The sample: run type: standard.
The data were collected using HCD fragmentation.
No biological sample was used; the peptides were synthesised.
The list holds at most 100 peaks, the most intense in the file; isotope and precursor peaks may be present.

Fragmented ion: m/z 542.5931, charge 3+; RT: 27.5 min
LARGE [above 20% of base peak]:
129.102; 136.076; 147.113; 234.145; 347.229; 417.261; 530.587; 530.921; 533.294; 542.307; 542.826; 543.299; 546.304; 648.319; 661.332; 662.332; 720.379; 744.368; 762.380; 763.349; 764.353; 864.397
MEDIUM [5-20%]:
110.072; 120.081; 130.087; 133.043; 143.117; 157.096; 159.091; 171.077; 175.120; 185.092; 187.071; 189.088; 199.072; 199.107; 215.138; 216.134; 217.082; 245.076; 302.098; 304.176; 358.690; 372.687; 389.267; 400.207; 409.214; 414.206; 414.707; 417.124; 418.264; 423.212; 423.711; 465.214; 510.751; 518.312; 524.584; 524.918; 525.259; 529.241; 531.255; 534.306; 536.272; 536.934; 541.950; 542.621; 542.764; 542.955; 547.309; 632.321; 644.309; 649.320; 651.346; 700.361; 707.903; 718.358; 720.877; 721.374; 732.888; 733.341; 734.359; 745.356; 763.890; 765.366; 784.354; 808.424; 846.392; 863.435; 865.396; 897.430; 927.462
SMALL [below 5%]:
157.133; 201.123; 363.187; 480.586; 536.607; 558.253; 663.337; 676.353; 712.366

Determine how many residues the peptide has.
The peptide has 14 residues.

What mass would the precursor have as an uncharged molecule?
1624.757 Da, found by subtracting 1.00728 from the m/z and multiplying the difference by 3.

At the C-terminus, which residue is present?
K, that is, lysine.

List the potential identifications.
RFLEDTTDDGELSK (confidence 0.99)

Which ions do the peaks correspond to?
120.081	imm. F
129.102	y1-H2O
130.087	y1-NH3
147.113	y1
187.071	internal GE
189.088	internal DT-CO
199.072	internal DT-H2O
201.123	internal LS
216.134	y2-H2O
217.082	internal DT
234.145	y2
245.076	internal ED
302.098	internal DGE
304.176	b2
347.229	y3
372.687	b6-H2O^2+
389.267	a3
417.124	internal DDGE
417.261	b3
418.264	b3 iso1
423.212	b7-H2O^2+
423.711	b7-H2O^2+ iso1
518.312	a4
533.294	y5
546.304	b4
547.309	b4 iso1
644.309	b5-NH3
648.319	y6
649.320	y6 iso1
661.332	b5
662.332	b5 iso1
663.337	b5 iso2
744.368	b6-H2O
745.356	b6-NH3
762.380	b6
763.349	y7
764.353	y7 iso1
846.392	b7-NH3
863.435	b7
864.397	y8
865.396	y8 iso1

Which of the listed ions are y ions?
y1, y2, y3, y5, y6, y7 and y8.

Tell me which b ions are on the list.
b2, b3, b4, b5, b6 and b7.

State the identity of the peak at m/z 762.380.
m/z 762.380, ion b6, the first 6 residues (RFLEDT), charge 1+.

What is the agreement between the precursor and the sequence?
Calculation gives m/z 542.5933, hence an error of -0.4 ppm.